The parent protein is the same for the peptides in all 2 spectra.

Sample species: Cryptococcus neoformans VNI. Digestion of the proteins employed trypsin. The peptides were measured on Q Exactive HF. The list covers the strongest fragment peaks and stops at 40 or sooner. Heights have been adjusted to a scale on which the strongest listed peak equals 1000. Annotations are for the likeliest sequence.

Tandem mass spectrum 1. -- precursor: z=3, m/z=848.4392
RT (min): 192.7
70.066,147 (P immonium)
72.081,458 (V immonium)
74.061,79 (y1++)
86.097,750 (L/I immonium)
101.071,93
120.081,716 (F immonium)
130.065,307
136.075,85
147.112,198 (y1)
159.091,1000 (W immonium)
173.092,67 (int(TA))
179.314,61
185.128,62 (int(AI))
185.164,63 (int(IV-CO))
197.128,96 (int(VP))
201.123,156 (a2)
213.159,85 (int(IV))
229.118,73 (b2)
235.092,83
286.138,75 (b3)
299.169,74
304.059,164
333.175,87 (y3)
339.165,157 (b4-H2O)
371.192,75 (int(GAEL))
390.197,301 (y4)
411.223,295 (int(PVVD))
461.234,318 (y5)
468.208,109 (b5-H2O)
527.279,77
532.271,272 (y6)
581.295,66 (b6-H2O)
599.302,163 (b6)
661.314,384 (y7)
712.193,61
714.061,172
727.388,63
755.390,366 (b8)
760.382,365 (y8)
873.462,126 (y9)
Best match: EVGAELGVPVVDFWTAIVEAAGGEK
Certainty: 99%

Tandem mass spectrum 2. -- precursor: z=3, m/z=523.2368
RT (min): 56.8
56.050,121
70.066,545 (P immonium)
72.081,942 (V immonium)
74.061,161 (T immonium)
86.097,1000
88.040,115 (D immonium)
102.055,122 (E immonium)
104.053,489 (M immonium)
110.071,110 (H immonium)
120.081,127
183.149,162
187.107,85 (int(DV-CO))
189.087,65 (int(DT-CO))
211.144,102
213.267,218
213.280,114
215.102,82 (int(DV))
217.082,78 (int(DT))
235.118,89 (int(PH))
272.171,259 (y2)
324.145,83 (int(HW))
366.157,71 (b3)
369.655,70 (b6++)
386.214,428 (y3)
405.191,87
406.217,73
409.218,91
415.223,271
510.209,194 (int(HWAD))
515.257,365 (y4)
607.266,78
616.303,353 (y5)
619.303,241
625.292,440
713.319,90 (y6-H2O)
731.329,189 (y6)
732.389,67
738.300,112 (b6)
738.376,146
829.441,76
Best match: MPHWADVDTENPR
Certainty: 99%

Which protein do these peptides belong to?
GDSL Lipase/Acylhydrolase (CNAG_05504, J9W1R8).

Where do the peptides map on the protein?
EVGAELGVPVVDFWTAIVEAAGGEK (175-199), MPHWADVDTENPR (245-257).

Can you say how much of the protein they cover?
The covered part amounts to 38 of 272 residues (14%).